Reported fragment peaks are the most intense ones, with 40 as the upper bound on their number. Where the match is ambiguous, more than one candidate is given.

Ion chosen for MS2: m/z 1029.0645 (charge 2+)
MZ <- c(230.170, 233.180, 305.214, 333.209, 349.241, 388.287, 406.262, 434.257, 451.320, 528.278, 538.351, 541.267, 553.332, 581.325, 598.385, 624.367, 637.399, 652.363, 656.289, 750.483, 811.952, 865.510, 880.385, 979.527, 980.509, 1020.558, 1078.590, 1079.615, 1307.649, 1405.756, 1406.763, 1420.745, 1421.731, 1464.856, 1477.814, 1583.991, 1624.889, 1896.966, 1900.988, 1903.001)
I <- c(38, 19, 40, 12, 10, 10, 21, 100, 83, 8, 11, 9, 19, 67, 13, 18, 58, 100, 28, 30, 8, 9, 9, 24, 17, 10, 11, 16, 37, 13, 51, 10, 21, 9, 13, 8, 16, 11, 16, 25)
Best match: (tmtpro)-EFAPTEVNDIWK(tmtpro)
ID confidence: confident, 99%
Close rivals: none
Molecular formula: C83[13C]14H147N17[15N]4O27
Precursor error: +0.9 ppm
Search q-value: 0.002
Protein match: Kelch-like protein 41 (Klhl41, A2AUC9)
Protein positions: 559-570
Species: Mus musculus
Order not fixed by the main ion series: P4-N8
Peaks accounted for:
whole tag: 305.214
a_1: 406.262
b_1: 434.257
y_1: 451.320
a_2: 553.332
b_2: 581.325
a_3: 624.367
y_2: 637.399
b_3: 652.363
internal-PTEVND: 656.289
y_3: 750.483
y_4: 865.510
p-NH3^2: 1020.558
b_9: 1307.649
y_9: 1405.756

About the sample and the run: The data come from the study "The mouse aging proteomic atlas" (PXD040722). Taxon: Mus musculus. Cleaved with trypsin. Spectra from Orbitrap Fusion Lumos.